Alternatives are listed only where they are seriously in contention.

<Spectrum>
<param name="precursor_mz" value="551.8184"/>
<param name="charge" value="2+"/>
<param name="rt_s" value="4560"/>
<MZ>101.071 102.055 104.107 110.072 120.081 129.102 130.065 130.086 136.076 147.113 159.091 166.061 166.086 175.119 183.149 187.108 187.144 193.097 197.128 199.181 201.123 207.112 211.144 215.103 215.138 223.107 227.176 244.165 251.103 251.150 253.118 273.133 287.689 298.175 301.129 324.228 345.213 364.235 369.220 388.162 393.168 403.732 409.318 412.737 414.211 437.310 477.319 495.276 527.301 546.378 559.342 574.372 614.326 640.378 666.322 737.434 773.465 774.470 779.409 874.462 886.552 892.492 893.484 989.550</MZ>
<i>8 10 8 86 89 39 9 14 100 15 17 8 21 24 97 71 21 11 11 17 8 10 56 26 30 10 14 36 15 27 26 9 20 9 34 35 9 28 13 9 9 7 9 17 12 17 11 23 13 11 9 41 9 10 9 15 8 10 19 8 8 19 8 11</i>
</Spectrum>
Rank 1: IPLLIHYSF
Probability: 99%
Competing matches: nothing close
Elemental formula: C56H83N11O12 | Monoisotopic mass: 1101.6223 Da | Bond coverage: 6 of 8 | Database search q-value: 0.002 | Measured neutral mass: 1101.622 Da | Order not shown by the fragments: I5-Y7
Peak identities:
  110.072 imm(H)
  120.081 imm(F)
  136.076 imm(Y)
  166.086 y1
  183.149 a2
  199.181 int. LL-CO
  211.144 b2
  223.107 int. YS-CO
  227.176 int. LL
  251.103 int. YS
  251.150 int. IH
  253.118 y2
  273.133 int. HY-CO
  301.129 int. HY
  324.228 b3
  364.235 int. LIH
  388.162 int. HYS
  409.318 a4
  414.211 int. IHY
  437.310 b4
  477.319 int. LLIH
  495.276 y8 2+
  527.301 int. LIHY
  574.372 int. PLLIH
  666.322 y5
  737.434 int. PLLIHY
  779.409 y6
  892.492 y7
  989.550 y8

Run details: The sample is from Drosophila melanogaster. Proteins were proteolysed with trypsin. Spectra were recorded on Q Exactive using HCD fragmentation.